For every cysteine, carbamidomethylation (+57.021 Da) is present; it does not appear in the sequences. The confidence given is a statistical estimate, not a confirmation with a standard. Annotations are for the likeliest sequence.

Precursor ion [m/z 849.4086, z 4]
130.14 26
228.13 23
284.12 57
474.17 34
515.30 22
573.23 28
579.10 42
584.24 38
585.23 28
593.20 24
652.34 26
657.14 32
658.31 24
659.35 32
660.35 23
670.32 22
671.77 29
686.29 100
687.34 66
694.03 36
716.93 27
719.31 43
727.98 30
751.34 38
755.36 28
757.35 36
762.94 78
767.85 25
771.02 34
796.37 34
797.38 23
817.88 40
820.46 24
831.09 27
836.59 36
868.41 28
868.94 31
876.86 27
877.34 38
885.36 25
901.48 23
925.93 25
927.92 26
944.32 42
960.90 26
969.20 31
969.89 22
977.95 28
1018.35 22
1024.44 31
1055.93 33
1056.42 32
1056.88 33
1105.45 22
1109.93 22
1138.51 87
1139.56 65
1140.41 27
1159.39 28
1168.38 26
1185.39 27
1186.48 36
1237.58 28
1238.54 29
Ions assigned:
y4 515.30
b5 573.23
b10^2+ 593.20
y18^3+ 652.34
y6 659.35
b12^2+ 671.77
b6 686.29
y13^2+ 719.31
a7 or b14-H2O^2+ 755.36
y7 796.37
y16-NH3^2+ or y16-H2O^2+ 868.41
y16^2+ 877.34
b27^3+ 960.90
y18^2+ 977.95
y9 1024.44
y20^2+ 1055.93
b9 1056.42
y21^2+ 1105.45
y10 1138.51
y10 M+1 1139.56
b10-NH3 1168.38
b10 1185.39
b22^2+ 1186.48
y11 1237.58
Call: YSHGQLPWSEVGVSDSNNSLVNNNHGSLLNR
P(correct): 0.99
Theoretical neutral mass: 3393.6086 Da; Precursor error: -1.0 ppm; Explained intensity: 40%; Cleavages seen: 15 of 30; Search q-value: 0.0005; Protein: Pheophorbide a oxygenase (Tery_3793, Q10Y35); Organism: Trichodesmium erythraeum; Order not fixed by the main ion series: Y1-Q5, P7-S9, S14-D15, S16-N18, S19-L20, G26-S27, L28-R31

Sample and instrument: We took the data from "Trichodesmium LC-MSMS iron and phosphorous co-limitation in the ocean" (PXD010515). Source species: Trichodesmium erythraeum IMS101. Protease for the digest: trypsin. The instrument in this experiment was Orbitrap Fusion. MS2 resolution: low (0.5 m/z tolerance).